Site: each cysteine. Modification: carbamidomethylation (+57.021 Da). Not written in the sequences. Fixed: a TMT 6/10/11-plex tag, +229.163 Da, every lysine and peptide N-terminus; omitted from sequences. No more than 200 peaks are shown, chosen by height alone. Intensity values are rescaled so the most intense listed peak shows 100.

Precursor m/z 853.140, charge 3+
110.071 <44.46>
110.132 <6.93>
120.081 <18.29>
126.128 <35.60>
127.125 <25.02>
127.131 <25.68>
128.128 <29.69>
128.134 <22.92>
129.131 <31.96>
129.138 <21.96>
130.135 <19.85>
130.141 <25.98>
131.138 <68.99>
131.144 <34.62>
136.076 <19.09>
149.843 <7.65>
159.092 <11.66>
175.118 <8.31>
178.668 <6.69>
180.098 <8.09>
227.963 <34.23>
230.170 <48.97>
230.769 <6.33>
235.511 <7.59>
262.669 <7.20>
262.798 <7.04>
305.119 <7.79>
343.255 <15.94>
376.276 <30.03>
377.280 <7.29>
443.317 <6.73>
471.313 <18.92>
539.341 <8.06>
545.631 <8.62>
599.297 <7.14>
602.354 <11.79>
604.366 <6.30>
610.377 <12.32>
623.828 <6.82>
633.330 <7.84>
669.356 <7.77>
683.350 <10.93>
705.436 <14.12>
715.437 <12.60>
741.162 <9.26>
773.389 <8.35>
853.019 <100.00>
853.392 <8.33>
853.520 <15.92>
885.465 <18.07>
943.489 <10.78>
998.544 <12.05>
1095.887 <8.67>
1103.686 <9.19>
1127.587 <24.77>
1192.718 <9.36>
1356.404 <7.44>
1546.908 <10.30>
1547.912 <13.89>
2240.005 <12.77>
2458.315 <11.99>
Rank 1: QGNVQELEHTIGLAVEAYK
Estimated probability: 90%
Lower-ranked matches: none
Modifications: only the fixed ones | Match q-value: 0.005 | Protein: aldehyde dehydrogenase (NAD(+)) (Aldh7A1, Q8SXQ1) | Organism: Drosophila melanogaster | Observed mass: 2556.398 Da
Marked peaks: imm H at 110.071; reporter at 126.128; reporter at 127.125; reporter at 127.131; reporter at 128.128; reporter at 128.134; reporter at 129.131; reporter at 129.138; reporter at 130.135; reporter at 130.141; reporter at 131.138; reporter at 131.144; imm Y at 136.076; whole tag at 230.170; y1 at 376.276; y1 isotope at 377.280; y2 at 539.341; y3 at 610.377; b9-18^2 at 623.828; b10^2 at 683.350; b6 at 885.465; b7 at 998.544; b8 at 1127.587; y9 at 1192.718

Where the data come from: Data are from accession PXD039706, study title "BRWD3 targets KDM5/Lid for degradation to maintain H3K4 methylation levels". The sample was prepared from Drosophila melanogaster. Sample details: material: embryos; time: 18-24 h after egg laying; extract: anti-HA immunoprecipitation; mixed conditions: BRWD3-HA IP and Oregon-R control IP, 3 replicates each. Peptides were produced with trypsin as the protease. Mass spectrometer: Orbitrap Fusion. Fragmentation method: HCD.